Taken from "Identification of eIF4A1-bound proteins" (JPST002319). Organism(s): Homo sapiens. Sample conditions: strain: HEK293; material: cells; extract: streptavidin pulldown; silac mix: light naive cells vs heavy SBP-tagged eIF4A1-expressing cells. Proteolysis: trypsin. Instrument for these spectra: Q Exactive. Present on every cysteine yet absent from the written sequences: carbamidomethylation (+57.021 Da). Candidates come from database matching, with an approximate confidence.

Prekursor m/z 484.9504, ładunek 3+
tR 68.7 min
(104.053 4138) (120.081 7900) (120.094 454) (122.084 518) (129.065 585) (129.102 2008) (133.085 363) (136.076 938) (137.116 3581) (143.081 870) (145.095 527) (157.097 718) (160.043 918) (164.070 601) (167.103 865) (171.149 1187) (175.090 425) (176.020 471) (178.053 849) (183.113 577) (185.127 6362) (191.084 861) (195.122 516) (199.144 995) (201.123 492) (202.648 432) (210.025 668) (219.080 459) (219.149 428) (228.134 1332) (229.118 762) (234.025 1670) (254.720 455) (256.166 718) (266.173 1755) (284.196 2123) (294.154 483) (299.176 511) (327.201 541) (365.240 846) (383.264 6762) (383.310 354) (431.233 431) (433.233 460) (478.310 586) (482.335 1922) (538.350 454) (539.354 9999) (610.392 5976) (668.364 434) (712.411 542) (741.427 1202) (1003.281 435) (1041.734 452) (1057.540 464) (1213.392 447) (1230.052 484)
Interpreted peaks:
| m/z | ion |
|---|---|
| 185.127 | y1 |
| 284.196 | y2 |
| 383.264 | y3 |
| 482.335 | y4 |
| 539.354 | y5 |
| 610.392 | y6 |
| 741.427 | y7 |
| 478.310 | b4 |
| 712.411 | b6 |
| 129.065 | AG internal |
| 129.102 | GV-CO internal |
| 157.097 | GV internal |
| 171.149 | VV-CO internal |
| 191.084 | SM-CO internal |
| 199.144 | VV internal |
| 201.123 | EV-CO internal |
| 219.080 | SM internal |
| 228.134 | AGV internal |
| 229.118 | EV internal |
| 256.166 | GVV internal |
| 327.201 | AGVV internal |
| 104.053 | immonium M |
| 120.081 | immonium F |
First choice: LK(+8)EVFSMAGVVVR(+10)
Match probability: 98%
Mods: a heavy SILAC label on K2 and a heavy SILAC label on R13
Molecular formula: C53[13C]12H111N11[15N]6O17S
Monoisotopic mass: 1451.8289 Da
Precursor mass error: +0.3 ppm
Bond coverage: 8 of 12
From protein: Heterogeneous nuclear ribonucleoprotein M (HNRNPM, P52272)
Protein positions: 220-232
Species: Homo sapiens
Measured neutral mass: 1451.829 Da